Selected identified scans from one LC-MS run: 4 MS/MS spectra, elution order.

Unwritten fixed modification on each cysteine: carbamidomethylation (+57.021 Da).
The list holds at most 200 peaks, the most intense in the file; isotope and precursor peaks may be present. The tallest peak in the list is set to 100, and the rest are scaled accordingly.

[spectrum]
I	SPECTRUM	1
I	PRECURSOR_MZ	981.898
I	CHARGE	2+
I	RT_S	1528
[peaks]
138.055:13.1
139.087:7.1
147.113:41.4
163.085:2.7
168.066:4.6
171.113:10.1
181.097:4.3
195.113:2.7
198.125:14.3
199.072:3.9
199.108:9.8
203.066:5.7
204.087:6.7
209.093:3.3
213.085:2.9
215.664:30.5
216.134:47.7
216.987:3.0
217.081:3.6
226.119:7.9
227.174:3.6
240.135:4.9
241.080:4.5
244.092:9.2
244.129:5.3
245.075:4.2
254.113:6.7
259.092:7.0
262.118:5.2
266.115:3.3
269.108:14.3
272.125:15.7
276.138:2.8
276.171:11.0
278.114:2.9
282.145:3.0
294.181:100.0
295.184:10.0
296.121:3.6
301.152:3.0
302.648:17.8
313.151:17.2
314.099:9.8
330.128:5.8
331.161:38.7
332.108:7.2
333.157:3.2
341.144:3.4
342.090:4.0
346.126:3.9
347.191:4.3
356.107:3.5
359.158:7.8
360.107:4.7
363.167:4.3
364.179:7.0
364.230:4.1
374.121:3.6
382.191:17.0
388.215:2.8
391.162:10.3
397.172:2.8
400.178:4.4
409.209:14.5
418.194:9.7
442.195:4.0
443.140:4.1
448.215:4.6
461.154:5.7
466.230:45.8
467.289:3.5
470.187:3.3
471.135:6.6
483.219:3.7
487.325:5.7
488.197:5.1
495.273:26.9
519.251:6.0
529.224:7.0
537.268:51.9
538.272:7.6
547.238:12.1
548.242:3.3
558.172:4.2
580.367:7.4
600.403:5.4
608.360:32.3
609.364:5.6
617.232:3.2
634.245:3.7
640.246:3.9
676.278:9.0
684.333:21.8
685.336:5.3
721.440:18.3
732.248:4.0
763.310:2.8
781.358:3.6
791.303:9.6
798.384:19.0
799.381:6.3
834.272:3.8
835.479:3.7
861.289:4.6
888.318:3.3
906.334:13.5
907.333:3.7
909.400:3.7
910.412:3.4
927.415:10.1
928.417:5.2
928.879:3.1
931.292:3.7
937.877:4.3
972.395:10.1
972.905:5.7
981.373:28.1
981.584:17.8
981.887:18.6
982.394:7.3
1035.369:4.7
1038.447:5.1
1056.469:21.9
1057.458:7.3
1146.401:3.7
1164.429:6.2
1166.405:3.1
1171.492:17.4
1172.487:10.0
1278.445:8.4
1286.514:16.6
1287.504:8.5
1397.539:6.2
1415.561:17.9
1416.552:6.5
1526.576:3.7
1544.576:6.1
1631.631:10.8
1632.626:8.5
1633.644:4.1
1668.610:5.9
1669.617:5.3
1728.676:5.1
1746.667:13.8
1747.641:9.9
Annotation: 147.11 (y1), 198.13 (b2-H2O), 199.07 (int(SE-H2O)), 199.11 (b2-NH3), 203.07 (int(DS)), 216.13 (b2), 217.08 (int(SE)), 241.08 (int(EE-H2O)), 244.09 (int(EN)), 244.13 (int(KD)), 245.08 (int(ED)), 259.09 (int(EE)), 262.12 (int(NF)), 276.17 (y2-H2O), 294.18 (y2), 295.18 (y2+i), 313.15 (b3-H2O), 314.10 (int(DSE-H2O)), 331.16 (b3), 332.11 (int(DSE)), 333.16 (int(NFA)), 346.13 (int(SEE)), 356.11 (int(EED-H2O)), 374.12 (int(EED)), 391.16 (int(ENF)), 400.18 (b4-H2O), 409.21 (y3), 418.19 (b4), 448.22 (y4-H2O), 461.15 (int(DSEE)), 466.23 (y4), 519.25 (y5-H2O), 529.22 (b5-H2O), 537.27 (y5), 538.27 (y5+i), 547.24 (b5), 548.24 (b5+i), 676.28 (b6), 684.33 (y6), 685.34 (y6+i), 763.31 (a7), 781.36 (y7-NH3), 791.30 (b7), 798.38 (y7), 799.38 (y7+i), 888.32 (b8-H2O), 906.33 (b8), 907.33 (b8+i), 909.40 (y8-H2O), 927.42 (y8), 928.42 (y8+i), 928.88 (y16-H2O^2), 937.88 (y16^2), 972.40 (precursor-H2O^2), 972.91 (precursor-H2O^2+i), 1035.37 (b9), 1038.45 (y9-H2O), 1056.47 (y9), 1146.40 (b10-H2O), 1164.43 (b10), 1171.49 (y10), 1172.49 (y10+i), 1278.45 (b11), 1286.51 (y11), 1397.54 (y12-H2O), 1415.56 (y12), 1416.55 (y12+i), 1526.58 (y13-H2O), 1631.63 (y14), 1632.63 (y14+i), 1668.61 (b15), 1669.62 (b15+i), 1746.67 (y15)
Hits:
- SKDSEEDDEENFAGDFK at M+1 - 0.99
Explained intensity: 62%; Cleavages seen: 16 of 16; Protein match: Myoferlin (EmuJ_000825200, A0A068YBK7); Observed mass: 1961.781 Da (M+1 peak)

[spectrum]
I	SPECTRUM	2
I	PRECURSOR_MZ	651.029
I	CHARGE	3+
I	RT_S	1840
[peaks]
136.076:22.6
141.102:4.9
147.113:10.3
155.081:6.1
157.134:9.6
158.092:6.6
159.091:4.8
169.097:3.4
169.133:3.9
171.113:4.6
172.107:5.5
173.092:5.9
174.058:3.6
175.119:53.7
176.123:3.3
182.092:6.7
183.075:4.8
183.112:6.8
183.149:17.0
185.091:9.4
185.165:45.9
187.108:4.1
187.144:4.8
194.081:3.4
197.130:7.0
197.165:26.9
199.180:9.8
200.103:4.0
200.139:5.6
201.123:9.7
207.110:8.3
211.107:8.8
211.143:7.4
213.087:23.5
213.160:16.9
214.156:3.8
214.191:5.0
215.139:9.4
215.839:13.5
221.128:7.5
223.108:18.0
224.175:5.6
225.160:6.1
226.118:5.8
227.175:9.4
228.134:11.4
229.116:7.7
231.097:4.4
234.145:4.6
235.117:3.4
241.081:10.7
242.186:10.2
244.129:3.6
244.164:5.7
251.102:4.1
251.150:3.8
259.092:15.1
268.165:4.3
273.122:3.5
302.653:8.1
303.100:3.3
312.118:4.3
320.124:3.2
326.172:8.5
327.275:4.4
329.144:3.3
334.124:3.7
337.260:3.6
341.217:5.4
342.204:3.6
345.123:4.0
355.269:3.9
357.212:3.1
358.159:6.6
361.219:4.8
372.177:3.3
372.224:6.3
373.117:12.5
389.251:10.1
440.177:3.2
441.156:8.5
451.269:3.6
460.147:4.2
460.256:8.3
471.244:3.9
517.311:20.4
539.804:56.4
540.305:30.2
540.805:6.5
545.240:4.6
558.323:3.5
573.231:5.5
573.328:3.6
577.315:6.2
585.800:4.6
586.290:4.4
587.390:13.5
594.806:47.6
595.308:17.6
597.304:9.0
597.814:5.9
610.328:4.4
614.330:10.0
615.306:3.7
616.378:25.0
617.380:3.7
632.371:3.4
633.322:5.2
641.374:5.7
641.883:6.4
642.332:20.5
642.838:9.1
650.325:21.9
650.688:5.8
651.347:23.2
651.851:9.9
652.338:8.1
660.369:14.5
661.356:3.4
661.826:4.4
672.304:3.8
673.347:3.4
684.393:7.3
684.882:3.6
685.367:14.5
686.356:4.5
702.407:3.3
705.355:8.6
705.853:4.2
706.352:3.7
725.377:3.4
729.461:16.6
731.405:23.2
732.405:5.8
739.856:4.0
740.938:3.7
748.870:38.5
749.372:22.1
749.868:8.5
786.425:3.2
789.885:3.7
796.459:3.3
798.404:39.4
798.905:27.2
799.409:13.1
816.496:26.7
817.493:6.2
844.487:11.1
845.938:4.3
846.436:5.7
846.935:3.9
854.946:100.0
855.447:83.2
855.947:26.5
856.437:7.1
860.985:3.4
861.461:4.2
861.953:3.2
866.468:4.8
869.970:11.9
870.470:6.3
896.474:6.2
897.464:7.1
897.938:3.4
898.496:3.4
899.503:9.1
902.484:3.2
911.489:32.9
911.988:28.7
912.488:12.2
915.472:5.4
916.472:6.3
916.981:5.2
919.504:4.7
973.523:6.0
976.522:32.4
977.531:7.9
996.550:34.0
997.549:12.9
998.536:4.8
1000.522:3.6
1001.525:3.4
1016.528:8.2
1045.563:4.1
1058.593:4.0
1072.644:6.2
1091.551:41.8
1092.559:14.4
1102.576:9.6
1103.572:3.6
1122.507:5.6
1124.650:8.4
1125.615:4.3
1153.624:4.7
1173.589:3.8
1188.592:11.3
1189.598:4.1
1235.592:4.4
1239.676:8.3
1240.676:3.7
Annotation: 136.08 (Y immonium), 158.09 (y1-NH3), 169.13 (b3-H2O^2), 172.11 (y3-H2O^2), 175.12 (y1), 176.12 (y1+i), 214.19 (a2), 224.18 (b2-H2O), 225.16 (b2-NH3), 242.19 (b2), 327.28 (a3), 337.26 (b3-H2O), 342.20 (int(DLI)), 355.27 (b3), 361.22 (y3), 539.80 (y9^2), 540.31 (y9^2+i), 540.81 (y9^2+2i), 587.39 (y5), 673.35 (b12-H2O^2), 705.36 (y12^2), 705.85 (y12^2+i), 706.35 (y12^2+2i), 748.87 (y13^2), 749.37 (y13^2+i), 749.87 (y13^2+2i), 786.43 (b14-H2O^2), 789.89 (y14-NH3^2), 798.40 (y14^2), 798.91 (y14^2+i), 799.41 (y14^2+2i), 845.94 (y15-H2O^2), 846.44 (y15-NH3^2), 846.94 (y15-NH3^2+i), 854.95 (y15^2), 855.45 (y15^2+i), 855.95 (y15^2+2i), 902.48 (y16-H2O^2), 911.49 (y16^2), 911.99 (y16^2+i), 912.49 (y16^2+2i)
Hits:
- KILVSSEDYGRDLISVR at M+1 - 0.99
Explained intensity: 35%; Cleavages seen: 9 of 16; Protein match: Spectrin alpha actinin (EmuJ_000151600, A0A087VZH0); Observed mass: 1950.065 Da (M+1 peak)

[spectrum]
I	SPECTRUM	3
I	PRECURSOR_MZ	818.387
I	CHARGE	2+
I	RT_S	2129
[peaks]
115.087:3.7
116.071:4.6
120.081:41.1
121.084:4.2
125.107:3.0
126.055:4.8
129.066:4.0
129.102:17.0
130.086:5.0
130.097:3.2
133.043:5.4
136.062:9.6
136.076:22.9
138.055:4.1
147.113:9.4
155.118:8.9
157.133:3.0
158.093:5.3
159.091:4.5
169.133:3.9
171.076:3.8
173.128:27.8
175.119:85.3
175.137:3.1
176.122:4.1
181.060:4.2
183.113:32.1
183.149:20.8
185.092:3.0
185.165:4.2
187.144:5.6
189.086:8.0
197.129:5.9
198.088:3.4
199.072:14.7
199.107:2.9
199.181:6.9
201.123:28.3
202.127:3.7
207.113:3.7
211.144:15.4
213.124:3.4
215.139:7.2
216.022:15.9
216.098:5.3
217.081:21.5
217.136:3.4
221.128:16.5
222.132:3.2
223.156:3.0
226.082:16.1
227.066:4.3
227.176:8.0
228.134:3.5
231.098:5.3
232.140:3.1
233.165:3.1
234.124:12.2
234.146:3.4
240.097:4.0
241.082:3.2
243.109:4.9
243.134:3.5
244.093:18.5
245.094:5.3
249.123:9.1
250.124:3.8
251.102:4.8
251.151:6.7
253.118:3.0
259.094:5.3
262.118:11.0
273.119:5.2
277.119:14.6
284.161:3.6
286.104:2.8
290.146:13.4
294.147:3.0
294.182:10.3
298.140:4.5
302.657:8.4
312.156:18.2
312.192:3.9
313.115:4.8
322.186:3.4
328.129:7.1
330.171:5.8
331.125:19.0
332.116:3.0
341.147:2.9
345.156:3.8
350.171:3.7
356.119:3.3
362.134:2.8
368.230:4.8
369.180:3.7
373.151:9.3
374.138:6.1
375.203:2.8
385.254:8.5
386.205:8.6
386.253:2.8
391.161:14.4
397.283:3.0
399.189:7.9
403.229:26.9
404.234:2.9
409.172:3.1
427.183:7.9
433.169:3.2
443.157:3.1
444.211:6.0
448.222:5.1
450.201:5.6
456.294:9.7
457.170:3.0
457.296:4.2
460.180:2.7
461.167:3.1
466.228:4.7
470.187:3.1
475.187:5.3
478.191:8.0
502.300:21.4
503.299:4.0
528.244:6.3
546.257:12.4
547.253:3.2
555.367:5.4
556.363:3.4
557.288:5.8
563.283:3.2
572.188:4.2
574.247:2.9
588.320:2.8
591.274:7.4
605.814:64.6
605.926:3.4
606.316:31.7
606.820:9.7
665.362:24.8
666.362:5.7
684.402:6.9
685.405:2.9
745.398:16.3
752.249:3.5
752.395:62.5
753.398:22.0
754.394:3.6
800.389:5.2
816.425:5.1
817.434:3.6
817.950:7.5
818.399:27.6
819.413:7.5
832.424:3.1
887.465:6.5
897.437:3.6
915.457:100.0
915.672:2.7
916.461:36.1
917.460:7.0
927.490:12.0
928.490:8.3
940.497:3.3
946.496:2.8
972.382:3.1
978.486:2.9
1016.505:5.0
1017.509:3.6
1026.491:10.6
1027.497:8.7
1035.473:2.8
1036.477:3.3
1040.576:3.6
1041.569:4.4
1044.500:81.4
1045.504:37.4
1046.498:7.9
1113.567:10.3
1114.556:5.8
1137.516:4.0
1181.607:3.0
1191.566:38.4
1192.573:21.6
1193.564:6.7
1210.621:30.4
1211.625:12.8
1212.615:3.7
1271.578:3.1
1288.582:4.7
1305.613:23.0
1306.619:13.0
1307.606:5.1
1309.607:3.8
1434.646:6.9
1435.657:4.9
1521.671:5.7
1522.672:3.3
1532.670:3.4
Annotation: 120.08 (F immonium), 121.08 (F immonium+i), 136.08 (Y immonium), 158.09 (y1-NH3), 173.13 (a2), 175.12 (y1), 176.12 (y1+i), 183.11 (b2-H2O), 189.09 (int(SE-CO)), 199.07 (int(SE-H2O)), 201.12 (b2), 202.13 (b2+i), 216.10 (int(EN-CO)), 217.08 (int(SE)), 226.08 (int(EN-H2O)), 234.12 (int(NF-CO)), 244.09 (int(EN)), 245.09 (int(EN)+i), 249.12 (int(FE-CO)), 250.12 (int(FE-CO)+i), 251.10 (int(YS)), 262.12 (int(NF)), 273.12 (y2-NH3), 277.12 (int(FE)), 290.15 (y2), 312.16 (b3-H2O), 313.12 (int(SEN-H2O)), 331.13 (int(SEN)), 350.17 (int(SYV)), 373.15 (int(ENF-H2O)), 386.21 (y3-NH3), 391.16 (int(ENF)), 403.23 (y3), 404.23 (y3+i), 427.18 (b4-NH3), 444.21 (b4), 478.19 (int(SENF)), 502.30 (y4), 503.30 (y4+i), 563.28 (a5), 574.25 (b5-NH3), 591.27 (b5), 665.36 (y5), 666.36 (y5+i), 752.40 (y6), 753.40 (y6+i), 754.39 (y6+2i), 915.46 (y7), 916.46 (y7+i), 917.46 (y7+2i), 1026.49 (y8-H2O), 1027.50 (y8-H2O+i), 1044.50 (y8), 1045.50 (y8+i), 1191.57 (y9), 1192.57 (y9+i), 1288.58 (y10-NH3), 1305.61 (y10), 1306.62 (y10+i), 1434.65 (y11), 1435.66 (y11+i)
Hits:
- LSENFEYSYVLDR at M+1 - 0.99
Explained intensity: 56%; Cleavages seen: 11 of 12; Protein match: Oxysterol-binding protein (EmuJ_000850900, A0A068YCB1); Observed mass: 1634.759 Da (M+1 peak)

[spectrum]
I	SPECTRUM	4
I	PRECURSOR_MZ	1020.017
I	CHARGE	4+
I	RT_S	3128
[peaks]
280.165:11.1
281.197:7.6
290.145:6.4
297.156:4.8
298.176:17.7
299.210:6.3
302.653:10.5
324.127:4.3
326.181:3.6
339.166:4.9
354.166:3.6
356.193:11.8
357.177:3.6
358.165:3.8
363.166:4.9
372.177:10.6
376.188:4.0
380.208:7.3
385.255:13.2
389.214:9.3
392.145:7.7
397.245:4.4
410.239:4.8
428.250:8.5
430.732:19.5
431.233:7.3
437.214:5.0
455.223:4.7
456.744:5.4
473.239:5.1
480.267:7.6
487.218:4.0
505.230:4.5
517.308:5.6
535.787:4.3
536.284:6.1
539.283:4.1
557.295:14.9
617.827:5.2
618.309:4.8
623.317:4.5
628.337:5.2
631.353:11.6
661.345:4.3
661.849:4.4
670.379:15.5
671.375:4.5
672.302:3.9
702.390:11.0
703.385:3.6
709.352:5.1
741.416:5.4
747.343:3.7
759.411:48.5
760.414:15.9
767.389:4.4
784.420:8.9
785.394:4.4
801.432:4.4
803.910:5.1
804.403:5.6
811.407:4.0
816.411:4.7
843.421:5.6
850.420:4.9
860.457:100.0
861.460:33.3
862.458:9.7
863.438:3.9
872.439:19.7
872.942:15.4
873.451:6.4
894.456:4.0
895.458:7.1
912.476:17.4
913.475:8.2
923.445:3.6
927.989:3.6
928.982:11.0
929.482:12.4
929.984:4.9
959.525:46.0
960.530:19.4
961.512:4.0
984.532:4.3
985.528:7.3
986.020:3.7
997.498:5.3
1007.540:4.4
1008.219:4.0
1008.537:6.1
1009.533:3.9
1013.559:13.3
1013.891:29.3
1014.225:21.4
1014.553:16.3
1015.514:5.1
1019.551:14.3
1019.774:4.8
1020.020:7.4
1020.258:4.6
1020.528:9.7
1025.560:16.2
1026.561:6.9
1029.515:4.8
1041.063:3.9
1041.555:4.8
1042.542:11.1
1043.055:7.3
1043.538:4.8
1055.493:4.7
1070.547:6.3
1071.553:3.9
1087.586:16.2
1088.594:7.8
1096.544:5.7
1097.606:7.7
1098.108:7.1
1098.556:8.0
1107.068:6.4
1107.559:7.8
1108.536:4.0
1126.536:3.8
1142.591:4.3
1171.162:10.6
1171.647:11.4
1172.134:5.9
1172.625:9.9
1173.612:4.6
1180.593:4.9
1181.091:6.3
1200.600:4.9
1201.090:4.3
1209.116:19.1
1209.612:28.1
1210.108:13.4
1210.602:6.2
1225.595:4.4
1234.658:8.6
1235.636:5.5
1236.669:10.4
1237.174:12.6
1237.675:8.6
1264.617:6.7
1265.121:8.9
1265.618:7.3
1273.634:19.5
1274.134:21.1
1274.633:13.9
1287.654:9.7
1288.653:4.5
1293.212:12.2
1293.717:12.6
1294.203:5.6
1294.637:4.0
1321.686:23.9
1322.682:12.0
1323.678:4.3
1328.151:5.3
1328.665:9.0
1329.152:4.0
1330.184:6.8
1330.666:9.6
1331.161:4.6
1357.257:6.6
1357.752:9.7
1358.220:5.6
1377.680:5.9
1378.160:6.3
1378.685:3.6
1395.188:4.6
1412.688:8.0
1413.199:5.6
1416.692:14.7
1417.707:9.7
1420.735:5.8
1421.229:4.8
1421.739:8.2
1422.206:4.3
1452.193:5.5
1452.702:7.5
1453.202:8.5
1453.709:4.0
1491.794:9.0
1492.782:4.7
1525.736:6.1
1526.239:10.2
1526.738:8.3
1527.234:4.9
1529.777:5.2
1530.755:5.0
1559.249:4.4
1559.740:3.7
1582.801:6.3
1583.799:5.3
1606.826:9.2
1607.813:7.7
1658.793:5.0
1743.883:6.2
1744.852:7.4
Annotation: 281.20 (b3-H2O), 290.15 (y2), 299.21 (b3), 339.17 (int(ELN-H2O)), 354.17 (int(LEE-H2O)), 356.19 (int(LNQ)), 357.18 (int(ELN)), 363.17 (int(SFQ)), 372.18 (int(LEE)), 376.19 (int(LFD)), 380.21 (y7^2), 389.21 (y3), 392.15 (int(FDE)), 410.24 (b4-H2O), 428.25 (b4), 430.73 (y8^2), 431.23 (y8^2+i), 437.21 (int(LHDA)), 456.74 (b8^2), 480.27 (y9^2), 505.23 (int(LFDE)), 517.31 (y4), 535.79 (y10-NH3^2), 536.28 (y15^3), 539.28 (b5-H2O), 557.30 (b5), 617.83 (y11^2), 631.35 (y5), 661.35 (y12^2), 661.85 (y12^2+i), 670.38 (b6), 702.39 (y6), 759.41 (y7), 760.41 (y7+i), 767.39 (b7-NH3), 784.42 (b7), 803.91 (y15^2), 843.42 (y8-NH3), 860.46 (y8), 861.46 (y8+i), 862.46 (y8+2i), 863.44 (y16-H2O^2), 872.44 (y16^2), 872.94 (y16^2+i), 873.45 (y16^2+2i), 894.46 (b8-H2O), 895.46 (b8-NH3), 912.48 (b8), 913.48 (b8+i), 923.45 (b16-NH3^2), 928.98 (y17^2), 929.48 (y17^2+i), 929.98 (y17^2+2i), 959.53 (y9), 960.53 (y9+i), 985.53 (y18^2), 1007.54 (b9-H2O), 1008.54 (b9-NH3), 1009.53 (b9-NH3+i), 1025.56 (b9), 1026.56 (b9+i), 1042.54 (y19^2), 1070.55 (y10-NH3), 1071.55 (y10-NH3+i), 1087.59 (y10), 1088.59 (y10+i), 1098.56 (y20-NH3^2), 1107.07 (y20^2), 1172.63 (b10), 1180.59 (y21^2), 1181.09 (y21^2+i), 1200.60 (y22-NH3^2), 1209.12 (y22^2), 1209.61 (y22^2+i), 1210.11 (y22^2+2i), 1210.60 (y22^2+3i), 1234.66 (y11), 1264.62 (y23-H2O^2), 1265.12 (y23-H2O^2+i), 1265.62 (y23-H2O^2+2i), 1273.63 (y23^2), 1274.13 (y23^2+i), 1274.63 (y23^2+2i), 1287.65 (b11), 1288.65 (b11+i), 1321.69 (y12), 1322.68 (y12+i), 1323.68 (y12+2i), 1328.15 (b23^2), 1330.18 (y24^2), 1377.68 (b24^2), 1412.69 (b25-NH3^2), 1413.20 (b25-NH3^2+i), 1416.69 (b12), 1417.71 (b12+i), 1420.74 (y13), 1421.74 (y13+i), 1452.19 (y26^2), 1452.70 (y26^2+i), 1453.20 (y26^2+2i), 1453.71 (y26^2+3i), 1491.79 (y14), 1525.74 (y27^2), 1526.24 (y27^2+i), 1526.74 (y27^2+2i), 1527.23 (y27^2+3i), 1529.78 (b13), 1606.83 (y15), 1743.88 (y16)
Hits:
- GKLEELNQLFDEIEGFENLLHDAVSFQVTGANKVDR at M+2 - 0.99
Explained intensity: 65%; Cleavages seen: 32 of 35; Protein match: Epidermal growth factor receptor kinase (EmuJ_000203000, A0A087W156); Observed mass: 4076.039 Da (M+2 peak)

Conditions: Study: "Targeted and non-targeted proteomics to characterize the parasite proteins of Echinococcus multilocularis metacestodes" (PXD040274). Species: Echinococcus multilocularis. Conditions of this sample: material: metacestode vesicle tissue; method: nanoLC C18, Q Exactive, data-dependent label-free. The digestion used trypsin. Fragmentation method: HCD.